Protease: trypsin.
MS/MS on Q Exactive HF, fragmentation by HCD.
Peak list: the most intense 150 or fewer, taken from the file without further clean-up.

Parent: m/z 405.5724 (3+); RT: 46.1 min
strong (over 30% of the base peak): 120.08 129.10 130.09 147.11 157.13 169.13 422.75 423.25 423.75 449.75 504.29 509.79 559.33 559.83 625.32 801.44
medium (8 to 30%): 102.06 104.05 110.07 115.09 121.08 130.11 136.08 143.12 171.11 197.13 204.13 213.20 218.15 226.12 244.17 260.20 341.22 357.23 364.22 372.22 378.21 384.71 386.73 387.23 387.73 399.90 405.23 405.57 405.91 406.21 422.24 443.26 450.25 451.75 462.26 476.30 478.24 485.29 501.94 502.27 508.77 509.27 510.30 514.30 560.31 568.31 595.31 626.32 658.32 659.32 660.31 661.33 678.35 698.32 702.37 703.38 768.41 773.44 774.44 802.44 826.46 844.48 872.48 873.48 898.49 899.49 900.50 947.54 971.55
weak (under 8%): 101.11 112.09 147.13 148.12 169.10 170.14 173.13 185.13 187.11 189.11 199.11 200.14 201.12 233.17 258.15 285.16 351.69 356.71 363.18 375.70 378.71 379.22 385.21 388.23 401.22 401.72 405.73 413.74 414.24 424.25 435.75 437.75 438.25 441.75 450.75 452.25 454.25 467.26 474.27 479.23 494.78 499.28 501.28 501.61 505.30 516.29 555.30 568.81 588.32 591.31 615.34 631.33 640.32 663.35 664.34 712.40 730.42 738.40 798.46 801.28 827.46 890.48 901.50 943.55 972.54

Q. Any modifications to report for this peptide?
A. No, there is none to report.

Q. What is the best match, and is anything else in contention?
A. PVANVRFNVAK (confidence 99%)

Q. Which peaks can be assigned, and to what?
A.
- y1, 147.11
- y2, 218.15
- y8, 947.54
- y8++, 474.27
- y9++, 509.79
- y10++, 559.33
- b2, 197.13
- b8, 898.49
- b8++, 449.75
- b9++, 499.28
- y1-H2O, 129.10
- y1-NH3, 130.09
- y2-H2O, 200.14
- y2-NH3, 201.12
- y4-NH3, 414.24
- y9-NH3++, 501.28
- a2, 169.13
- precursor-NH3+++, 399.90
- precursor+++, 405.57
- immonium K, 101.11
- immonium R-NH3, 112.09
- immonium F, 120.08
- immonium F 13C, 121.08
- y1-H2O 13C, 130.11
- y1 13C, 148.12
- a2 13C, 170.14
- precursor+++ 13C, 405.91
- b8++ 13C, 450.25
- b8++ 13C2, 450.75
- y9++ 13C, 510.30
- y10++ 13C, 559.83
- b8 13C, 899.49

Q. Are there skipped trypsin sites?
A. The count is 1, after R6.

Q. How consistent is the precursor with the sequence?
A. Calculated m/z 405.5717 implies an error of +1.8 ppm.

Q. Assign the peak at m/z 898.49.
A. At m/z 898.49 the ion is b8, which denotes the first 8 residues (PVANVRFN), charge 1+.